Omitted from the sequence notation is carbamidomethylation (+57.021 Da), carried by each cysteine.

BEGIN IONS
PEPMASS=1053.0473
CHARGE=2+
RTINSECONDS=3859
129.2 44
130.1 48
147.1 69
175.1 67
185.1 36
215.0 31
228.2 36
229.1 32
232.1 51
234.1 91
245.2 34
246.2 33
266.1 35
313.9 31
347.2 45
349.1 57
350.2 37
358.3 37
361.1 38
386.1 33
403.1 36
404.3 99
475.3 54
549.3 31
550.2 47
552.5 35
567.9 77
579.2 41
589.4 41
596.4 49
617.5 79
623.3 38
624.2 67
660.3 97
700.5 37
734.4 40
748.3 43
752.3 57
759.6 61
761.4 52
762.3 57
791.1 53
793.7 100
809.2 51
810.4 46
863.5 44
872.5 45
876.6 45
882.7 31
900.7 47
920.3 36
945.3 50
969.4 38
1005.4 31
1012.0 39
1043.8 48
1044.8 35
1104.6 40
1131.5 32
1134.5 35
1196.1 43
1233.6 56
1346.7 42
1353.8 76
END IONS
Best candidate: EVEEHQGPVEVLVANAGISK (0.99)
Mods: none
Mass error: -0.0 ppm
Matched intensity: 37%
Bonds covered: 15 of 19
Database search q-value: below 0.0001
From protein: 3-oxoacyl-[acyl-carrier-protein] reductase MabA (mabA, P71534)
Species: Mycolicibacterium smegmatis
Measured neutral mass: 2104.080 Da
Order taken from the database: E1-E3, E4-H5, P8-V9
Peak assignments: y1 (147.1) | y2 (234.1) | y3 (347.2) | b3 (358.3) | y4 (404.3) | y5 (475.3) | y6 (589.4) | b5 (624.2) | y7 (660.3) | b6-H2O (734.4) | b6 (752.3) | y8 (759.6) | b7 (809.2) | y9 (872.5) | b9 (1005.4) | precursor-H2O++ (1043.8) | b10 (1134.5) | b11 (1233.6) | b12 (1346.7) | y14 (1353.8)

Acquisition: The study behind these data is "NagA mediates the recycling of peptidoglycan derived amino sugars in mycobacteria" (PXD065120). The sample was prepared from Mycolicibacterium smegmatis. Conditions of this sample: material: whole cells; medium: Middlebrook 7H9; time: mid-exponential phase (OD600 0.8); genotype: nagA deletion mutant. Cleaved with trypsin. The instrument used was Orbitrap Fusion. Fragments were measured at unit resolution, so match them within 0.5 m/z.